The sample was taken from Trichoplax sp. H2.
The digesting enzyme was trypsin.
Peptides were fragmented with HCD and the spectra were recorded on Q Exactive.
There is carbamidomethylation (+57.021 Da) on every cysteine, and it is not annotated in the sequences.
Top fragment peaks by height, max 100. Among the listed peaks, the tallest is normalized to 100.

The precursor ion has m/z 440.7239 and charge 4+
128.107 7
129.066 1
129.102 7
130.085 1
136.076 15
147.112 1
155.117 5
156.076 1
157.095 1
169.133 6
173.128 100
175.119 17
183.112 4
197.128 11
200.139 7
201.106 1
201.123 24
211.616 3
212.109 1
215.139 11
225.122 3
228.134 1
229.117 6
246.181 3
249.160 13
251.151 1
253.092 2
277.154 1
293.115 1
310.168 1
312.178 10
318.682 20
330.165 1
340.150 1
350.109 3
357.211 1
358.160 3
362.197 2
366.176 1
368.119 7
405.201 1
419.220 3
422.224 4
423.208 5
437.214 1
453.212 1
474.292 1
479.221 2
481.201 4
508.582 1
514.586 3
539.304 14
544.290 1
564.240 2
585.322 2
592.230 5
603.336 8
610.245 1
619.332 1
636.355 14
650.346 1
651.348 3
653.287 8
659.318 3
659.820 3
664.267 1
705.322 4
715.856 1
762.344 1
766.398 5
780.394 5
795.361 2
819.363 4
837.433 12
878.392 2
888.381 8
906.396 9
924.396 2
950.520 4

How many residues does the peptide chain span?
Number of residues: 16.

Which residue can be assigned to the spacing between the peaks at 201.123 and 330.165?
The gap comes to 129.042. The residue that fits is glutamate (E), residue mass 129.043.

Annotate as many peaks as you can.
a2 = 173.128 | b2 = 201.123 | y5²⁺ = 318.682 | y1 = 175.119 | y5 = 636.355 | y4 = 539.304 | y8 = 837.433 | internal PV = 197.128 | y2 = 312.178 | internal DDH = 368.119 | internal VQ-CO = 200.139 | internal PV-CO = 169.133 | internal VE = 229.117 | y3-NH3 = 423.208 | y9 = 950.520 | b2-H2O = 183.112 | y3-H2O = 422.224 | internal LDDH = 481.201 | y12²⁺ iso1 = 659.820 | y8²⁺ = 419.220 | y12²⁺ = 659.318 | internal ELD = 358.160 | internal DH = 253.092 | y6²⁺ = 362.197 | y3-NH3²⁺ = 212.109 | y5-NH3²⁺ = 310.168 | b3 = 330.165 | y10²⁺ = 544.290 | y13²⁺ = 715.856 | internal DHL = 366.176 | internal ELD-H2O = 340.150 | internal HL = 251.151 | y5-NH3 = 619.332 | internal VQ = 228.134

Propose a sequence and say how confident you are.
1) TVELDDHLGGSPVQHR [0.99]

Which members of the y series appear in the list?
y1, y2, y4, y5, y6, y8, y9, y10, y12 and y13.

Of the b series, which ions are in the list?
b2 and b3.